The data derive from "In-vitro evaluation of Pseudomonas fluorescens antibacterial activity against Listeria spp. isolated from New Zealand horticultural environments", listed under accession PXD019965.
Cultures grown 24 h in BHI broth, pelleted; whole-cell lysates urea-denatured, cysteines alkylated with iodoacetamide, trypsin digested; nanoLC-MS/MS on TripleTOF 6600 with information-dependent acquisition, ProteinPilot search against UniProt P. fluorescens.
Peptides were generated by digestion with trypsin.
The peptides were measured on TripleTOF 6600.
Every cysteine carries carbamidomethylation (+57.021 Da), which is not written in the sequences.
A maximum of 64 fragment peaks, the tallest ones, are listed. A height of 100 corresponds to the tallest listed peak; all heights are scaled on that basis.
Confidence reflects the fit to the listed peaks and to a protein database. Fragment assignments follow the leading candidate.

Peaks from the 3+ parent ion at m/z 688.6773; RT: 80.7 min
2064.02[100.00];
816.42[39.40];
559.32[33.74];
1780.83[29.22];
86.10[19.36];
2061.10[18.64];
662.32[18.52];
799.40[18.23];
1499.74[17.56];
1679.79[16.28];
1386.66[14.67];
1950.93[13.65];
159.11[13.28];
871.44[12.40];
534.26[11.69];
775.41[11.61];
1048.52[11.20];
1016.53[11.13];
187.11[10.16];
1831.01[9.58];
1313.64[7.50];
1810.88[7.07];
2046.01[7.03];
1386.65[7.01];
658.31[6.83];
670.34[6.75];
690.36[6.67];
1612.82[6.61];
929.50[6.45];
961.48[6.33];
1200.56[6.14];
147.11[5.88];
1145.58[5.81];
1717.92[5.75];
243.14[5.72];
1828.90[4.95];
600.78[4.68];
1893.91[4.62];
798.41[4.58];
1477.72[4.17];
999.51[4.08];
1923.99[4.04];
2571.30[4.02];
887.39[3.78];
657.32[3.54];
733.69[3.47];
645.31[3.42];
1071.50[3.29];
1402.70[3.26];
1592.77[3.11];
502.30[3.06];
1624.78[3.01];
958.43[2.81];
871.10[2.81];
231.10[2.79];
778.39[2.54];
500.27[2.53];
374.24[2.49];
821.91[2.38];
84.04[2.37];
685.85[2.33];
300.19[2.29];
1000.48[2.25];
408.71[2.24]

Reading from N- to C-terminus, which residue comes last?
Arginine, R.

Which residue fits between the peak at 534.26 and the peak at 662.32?
Here the gap is 128.06, a match for glutamine (Q) with its residue mass of 128.06.

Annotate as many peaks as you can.
y5 534.26
y6 +Q 662.32
y7 +L 775.41
y8 +W 961.48
y9 +S 1048.52
y12 +WDK 1477.72
y13 +D 1592.77
y14 +S 1679.79
y15 +T 1780.83
y16 +L 1893.91
y17 +G 1950.93
b11++ 645.31
b12 +L 1402.70
parent 2064.02
imm. Q-NH3 84.04
imm. L/I 86.10

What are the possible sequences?
LGLTSDWDKSWLQSNTGR
Confidence: firm